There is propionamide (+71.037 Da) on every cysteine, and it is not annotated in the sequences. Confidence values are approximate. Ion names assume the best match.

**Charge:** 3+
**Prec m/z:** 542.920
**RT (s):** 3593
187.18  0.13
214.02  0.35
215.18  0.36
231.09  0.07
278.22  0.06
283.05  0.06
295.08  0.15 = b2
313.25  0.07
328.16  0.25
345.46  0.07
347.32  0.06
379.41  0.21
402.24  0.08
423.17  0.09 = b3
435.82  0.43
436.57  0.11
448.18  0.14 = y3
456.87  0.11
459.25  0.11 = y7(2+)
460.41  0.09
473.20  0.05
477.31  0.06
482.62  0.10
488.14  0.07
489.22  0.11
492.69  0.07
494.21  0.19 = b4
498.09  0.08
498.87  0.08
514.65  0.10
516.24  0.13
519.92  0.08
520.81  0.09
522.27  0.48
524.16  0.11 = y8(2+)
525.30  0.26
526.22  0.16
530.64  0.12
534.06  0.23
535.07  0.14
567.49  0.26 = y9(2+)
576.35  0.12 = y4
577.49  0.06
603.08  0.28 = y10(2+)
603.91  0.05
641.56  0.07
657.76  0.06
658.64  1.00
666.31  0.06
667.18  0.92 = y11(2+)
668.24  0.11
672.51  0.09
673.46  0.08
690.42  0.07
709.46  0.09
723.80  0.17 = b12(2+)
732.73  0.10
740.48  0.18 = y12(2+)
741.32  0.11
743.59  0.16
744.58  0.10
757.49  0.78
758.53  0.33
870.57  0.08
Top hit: FM(ox)QASEDLLKEHY, high, 99%
Calculated monoisotopic mass: 1625.7396 Da
Bond coverage: 9 of 12
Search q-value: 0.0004
Specificity: one end was not made by the enzyme
Residues whose order the peaks leave open: D7-L9, E11-H12

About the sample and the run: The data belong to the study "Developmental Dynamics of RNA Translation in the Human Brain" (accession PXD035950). The specimen is from Homo sapiens. Sample details: material: neurons. Enzyme: trypsin. The instrument in this experiment was LTQ Orbitrap Velos; ions were fragmented by CID. Fragment tolerance: 0.5 m/z.